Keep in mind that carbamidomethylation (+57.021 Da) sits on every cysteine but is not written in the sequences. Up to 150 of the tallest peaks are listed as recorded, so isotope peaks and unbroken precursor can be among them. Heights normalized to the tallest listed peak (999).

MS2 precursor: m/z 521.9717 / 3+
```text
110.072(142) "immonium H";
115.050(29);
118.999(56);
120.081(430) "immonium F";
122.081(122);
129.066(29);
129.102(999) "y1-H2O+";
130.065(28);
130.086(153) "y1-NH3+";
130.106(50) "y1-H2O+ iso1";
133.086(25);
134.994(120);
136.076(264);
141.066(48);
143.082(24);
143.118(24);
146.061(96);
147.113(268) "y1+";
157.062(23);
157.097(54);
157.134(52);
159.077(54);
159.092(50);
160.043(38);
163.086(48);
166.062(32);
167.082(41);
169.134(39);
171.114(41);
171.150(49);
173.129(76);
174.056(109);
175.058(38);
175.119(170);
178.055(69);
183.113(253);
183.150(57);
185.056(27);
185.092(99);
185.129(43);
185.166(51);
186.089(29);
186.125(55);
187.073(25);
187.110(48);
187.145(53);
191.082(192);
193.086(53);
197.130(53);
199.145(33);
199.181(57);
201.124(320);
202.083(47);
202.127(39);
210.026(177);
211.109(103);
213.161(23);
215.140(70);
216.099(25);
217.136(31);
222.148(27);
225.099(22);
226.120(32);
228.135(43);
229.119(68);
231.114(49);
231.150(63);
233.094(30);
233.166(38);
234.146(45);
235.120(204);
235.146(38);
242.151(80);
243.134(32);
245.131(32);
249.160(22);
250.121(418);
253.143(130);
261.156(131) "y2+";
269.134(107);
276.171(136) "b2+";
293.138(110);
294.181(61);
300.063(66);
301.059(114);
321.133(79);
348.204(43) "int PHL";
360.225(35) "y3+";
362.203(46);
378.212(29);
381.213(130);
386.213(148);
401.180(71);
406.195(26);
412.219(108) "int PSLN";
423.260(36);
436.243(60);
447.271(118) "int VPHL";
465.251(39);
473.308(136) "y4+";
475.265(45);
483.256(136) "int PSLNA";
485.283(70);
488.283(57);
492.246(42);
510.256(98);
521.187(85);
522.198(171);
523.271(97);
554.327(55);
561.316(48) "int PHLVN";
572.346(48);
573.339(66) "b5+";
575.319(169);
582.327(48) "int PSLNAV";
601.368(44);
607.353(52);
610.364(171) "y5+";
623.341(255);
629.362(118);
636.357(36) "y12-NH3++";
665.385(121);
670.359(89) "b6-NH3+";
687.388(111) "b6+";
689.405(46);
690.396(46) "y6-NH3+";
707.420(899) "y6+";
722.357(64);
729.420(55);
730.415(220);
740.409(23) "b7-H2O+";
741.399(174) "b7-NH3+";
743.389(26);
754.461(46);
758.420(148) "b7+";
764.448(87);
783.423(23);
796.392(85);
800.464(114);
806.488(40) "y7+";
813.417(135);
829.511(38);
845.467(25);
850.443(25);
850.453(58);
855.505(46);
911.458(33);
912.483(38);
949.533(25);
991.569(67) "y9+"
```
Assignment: KFPSLNAVPHLVNK
Match probability: 0.99
PTMs: none; Chemical formula: C73H118N20O18; Calculated monoisotopic mass: 1562.8933 Da; Error: -0.0 ppm; Intensity explained: 35%; Bonds covered: 10 of 13; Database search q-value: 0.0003; Precursor neutral mass: 1562.893 Da

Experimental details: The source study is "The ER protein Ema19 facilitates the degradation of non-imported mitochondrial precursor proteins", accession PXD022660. The study's record names Chlamydomonas reinhardtii and Saccharomyces cerevisiae. Recorded for this sample: material: cell lysate; medium: full medium with 2% glucose; extract: GFP-Trap co-immunoprecipitation, on-bead tryptic digest. The protease here was trypsin. MS/MS acquired on Q Exactive HF. Fragment m/z values are singly charged equivalents where a charge could be assigned, and as recorded otherwise.